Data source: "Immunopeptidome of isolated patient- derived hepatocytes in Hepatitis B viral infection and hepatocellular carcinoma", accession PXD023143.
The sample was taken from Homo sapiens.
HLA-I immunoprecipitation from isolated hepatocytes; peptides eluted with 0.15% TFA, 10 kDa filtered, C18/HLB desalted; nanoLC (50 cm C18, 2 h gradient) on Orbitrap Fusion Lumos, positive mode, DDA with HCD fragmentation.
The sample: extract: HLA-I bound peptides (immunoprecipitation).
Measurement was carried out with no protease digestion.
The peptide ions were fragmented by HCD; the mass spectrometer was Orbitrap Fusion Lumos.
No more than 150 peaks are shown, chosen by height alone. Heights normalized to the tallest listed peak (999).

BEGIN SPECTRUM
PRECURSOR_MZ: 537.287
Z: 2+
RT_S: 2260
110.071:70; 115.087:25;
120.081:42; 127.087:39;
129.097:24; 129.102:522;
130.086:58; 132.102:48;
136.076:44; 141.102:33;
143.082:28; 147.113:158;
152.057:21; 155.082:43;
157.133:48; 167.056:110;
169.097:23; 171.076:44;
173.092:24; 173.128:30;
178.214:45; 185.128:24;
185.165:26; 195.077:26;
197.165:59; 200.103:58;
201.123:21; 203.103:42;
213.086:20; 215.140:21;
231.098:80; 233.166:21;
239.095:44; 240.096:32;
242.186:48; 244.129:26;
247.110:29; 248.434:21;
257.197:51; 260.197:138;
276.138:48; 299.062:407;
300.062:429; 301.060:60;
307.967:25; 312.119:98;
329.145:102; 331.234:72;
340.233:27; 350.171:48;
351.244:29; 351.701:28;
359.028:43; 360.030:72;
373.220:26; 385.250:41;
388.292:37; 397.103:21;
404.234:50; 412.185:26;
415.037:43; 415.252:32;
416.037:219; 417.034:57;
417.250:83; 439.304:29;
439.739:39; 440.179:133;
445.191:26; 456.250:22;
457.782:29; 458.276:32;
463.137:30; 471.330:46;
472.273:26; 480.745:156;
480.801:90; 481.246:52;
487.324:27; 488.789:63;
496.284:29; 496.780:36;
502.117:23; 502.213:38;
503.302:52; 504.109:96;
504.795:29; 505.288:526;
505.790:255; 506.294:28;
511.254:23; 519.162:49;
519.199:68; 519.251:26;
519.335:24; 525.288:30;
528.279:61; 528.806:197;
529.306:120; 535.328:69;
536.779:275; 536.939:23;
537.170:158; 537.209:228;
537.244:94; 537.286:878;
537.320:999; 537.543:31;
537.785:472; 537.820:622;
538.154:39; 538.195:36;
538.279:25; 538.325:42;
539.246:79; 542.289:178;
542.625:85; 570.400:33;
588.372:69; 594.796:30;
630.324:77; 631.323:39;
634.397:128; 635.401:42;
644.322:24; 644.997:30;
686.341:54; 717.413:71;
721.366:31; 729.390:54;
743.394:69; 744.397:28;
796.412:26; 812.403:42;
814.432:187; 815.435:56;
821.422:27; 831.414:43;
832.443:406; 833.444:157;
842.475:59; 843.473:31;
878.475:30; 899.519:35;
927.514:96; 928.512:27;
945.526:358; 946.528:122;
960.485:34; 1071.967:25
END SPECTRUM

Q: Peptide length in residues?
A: 9 residues.

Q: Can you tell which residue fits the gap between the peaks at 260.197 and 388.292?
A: Between the peaks lies a gap of 128.095, matching lysine (K), for which the residue mass is 128.095.

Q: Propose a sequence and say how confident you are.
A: (pyro)-QEAQVM(ox)KKL
Confidence: firm

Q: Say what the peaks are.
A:
132.102  y1
213.086  a2
242.186  y2-H2O
260.197  y2
312.119  b3
373.220  y6-NH3^2
385.250  y7-CH4SO^2
388.292  y3
412.185  a4
417.250  y7^2
440.179  b4
471.330  y4-CH4SO
505.288  parent-CH4SO^2
505.790  parent-CH4SO^2 isotope
506.294  parent-CH4SO^2 2nd isotope
511.254  a5
528.279  parent-H2O^2
535.328  y4
537.286  parent^2
537.785  parent^2 isotope
539.246  b5
570.400  y5-CH4SO
634.397  y5
635.401  y5 isotope
878.475  b8-CH4SO

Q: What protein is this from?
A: Proto-oncogene tyrosine-protein kinase Src (SRC, P12931), residues 312 to 320.

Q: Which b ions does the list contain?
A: b3, b4 and b5.

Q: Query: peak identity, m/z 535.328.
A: At m/z 535.328: y4, corresponding to the last 4 residues (MKKL), charge 1+.